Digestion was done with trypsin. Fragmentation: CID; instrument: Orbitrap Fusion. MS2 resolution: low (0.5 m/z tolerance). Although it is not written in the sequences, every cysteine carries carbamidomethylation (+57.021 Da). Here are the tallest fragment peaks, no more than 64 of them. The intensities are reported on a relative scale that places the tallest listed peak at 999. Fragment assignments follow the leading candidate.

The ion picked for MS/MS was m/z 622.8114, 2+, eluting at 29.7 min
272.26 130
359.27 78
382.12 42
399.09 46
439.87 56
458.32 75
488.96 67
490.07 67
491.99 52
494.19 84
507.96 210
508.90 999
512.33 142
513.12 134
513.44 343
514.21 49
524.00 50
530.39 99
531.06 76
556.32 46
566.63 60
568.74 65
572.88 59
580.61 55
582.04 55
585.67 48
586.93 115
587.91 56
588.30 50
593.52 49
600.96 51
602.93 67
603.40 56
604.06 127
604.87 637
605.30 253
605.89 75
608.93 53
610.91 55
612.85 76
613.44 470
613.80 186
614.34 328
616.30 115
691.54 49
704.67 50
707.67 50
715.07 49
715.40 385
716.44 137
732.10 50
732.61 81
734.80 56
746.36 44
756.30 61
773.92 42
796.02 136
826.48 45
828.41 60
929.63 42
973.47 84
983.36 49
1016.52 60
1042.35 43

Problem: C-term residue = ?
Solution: R (arginine).

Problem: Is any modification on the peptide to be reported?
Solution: No, there is none to report.

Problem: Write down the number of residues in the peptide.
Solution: A total of 12 residues.

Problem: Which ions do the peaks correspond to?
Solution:
mz,ion
272.26,y2 +PR
359.27,y3 +S
513.44,y5 +PG
715.40,y7 +SD
828.41,y8 +L
929.63,y9 +T
1016.52,y10 +S
508.90,y10^2
530.39,b5
973.47,b10
512.33,b5-H2O
613.44,p-H2O^2
716.44,y7 M+1

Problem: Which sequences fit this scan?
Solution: EVSTLSDPGSPR
Certainty: 0.99
Competing matches: none